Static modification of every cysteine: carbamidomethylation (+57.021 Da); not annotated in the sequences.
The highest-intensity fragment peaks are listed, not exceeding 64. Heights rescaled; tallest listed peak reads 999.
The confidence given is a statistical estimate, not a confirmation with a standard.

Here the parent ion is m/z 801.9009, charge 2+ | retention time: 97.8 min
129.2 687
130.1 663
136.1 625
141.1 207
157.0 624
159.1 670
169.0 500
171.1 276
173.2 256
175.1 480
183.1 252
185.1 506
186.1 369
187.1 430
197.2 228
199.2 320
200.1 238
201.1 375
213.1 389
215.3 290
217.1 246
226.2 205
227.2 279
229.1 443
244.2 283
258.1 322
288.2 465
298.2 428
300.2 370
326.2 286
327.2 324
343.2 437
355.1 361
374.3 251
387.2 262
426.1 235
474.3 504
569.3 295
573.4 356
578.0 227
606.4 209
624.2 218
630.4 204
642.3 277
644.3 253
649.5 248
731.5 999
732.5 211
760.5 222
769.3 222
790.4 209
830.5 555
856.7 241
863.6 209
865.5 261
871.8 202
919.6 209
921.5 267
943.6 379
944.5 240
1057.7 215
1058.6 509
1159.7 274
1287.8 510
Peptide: EWGATDLVSAVMPAR [very strong]
Elemental formula: C70H111N19O22S
Mass error: +0.0 ppm
Bond coverage: 10 of 14
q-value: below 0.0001
Organism: Mycolicibacterium smegmatis
Precursor neutral mass: 1601.787 Da
Peak labels:
| m/z | ion |
|---|---|
| 157.0 | y1-H2O |
| 159.1 | imm. W |
| 175.1 | y1 |
| 288.2 | a2 |
| 298.2 | b2-H2O |
| 326.2 | y3-NH3 |
| 343.2 | y3 |
| 355.1 | b3-H2O |
| 426.1 | b4-H2O |
| 474.3 | y4 |
| 573.4 | y5 |
| 642.3 | b6-H2O |
| 644.3 | y6 or y13++ |
| 731.5 | y7 |
| 732.5 | y7 isotope |
| 830.5 | y8 |
| 943.6 | y9 |
| 944.5 | y9 isotope |
| 1058.6 | y10 |
| 1159.7 | y11 |
| 1287.8 | y13 |

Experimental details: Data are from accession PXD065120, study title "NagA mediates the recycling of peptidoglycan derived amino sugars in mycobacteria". Taxonomy: Mycolicibacterium smegmatis. Sample conditions: material: whole cells; medium: Middlebrook 7H9; time: mid-exponential phase (OD600 0.8); genotype: wild type. Protein cleavage by trypsin. For these measurements the instrument was Orbitrap Fusion. Fragment tolerance: 0.5 m/z.